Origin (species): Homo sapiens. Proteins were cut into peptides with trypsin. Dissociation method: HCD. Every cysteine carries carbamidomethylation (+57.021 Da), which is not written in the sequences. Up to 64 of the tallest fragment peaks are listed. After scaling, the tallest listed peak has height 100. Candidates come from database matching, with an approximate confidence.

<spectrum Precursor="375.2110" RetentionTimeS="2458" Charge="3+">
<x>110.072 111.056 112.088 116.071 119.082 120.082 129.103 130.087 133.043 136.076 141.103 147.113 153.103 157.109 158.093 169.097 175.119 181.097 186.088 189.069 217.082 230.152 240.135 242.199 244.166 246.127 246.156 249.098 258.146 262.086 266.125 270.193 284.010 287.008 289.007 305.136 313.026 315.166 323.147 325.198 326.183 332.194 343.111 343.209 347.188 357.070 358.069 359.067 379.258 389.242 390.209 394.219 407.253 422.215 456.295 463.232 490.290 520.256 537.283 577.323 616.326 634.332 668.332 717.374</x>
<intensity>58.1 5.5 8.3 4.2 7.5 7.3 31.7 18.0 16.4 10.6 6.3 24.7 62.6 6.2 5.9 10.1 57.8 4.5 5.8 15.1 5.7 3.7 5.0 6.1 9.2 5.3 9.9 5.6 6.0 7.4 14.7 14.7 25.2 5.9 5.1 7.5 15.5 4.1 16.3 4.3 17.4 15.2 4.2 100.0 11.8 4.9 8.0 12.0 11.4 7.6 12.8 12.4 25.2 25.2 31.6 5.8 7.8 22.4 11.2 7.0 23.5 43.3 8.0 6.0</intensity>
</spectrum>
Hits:
- RLHTCLPAR, 99%
Chemical formula: C47H82N18O12S | Error: +2.8 ppm | Intensity explained: 44% | Protein match: Membrane-bound transcription factor site-2 protease (MBTPS2, O43462) | Residues: 354-362 | Order not shown by the fragments: R1-L2
What each peak is: 343.209: y3+, 110.072: imm(H), 175.119: y1+, 456.295: y4+, 407.253: b3+, 616.326: y5+, 326.183: y3-NH3+, 133.043: imm(C(cam)), 270.193: b2+, 379.258: a3+, 246.156: y2+, 112.088: imm(R-NH3), 668.332: b5+, 490.290: b4-H2O+, 389.242: b3-H2O+, 157.109: y1-H2O+, 242.199: a2+, 717.374: y6+, 158.093: y1-NH3+, 325.198: y3-H2O+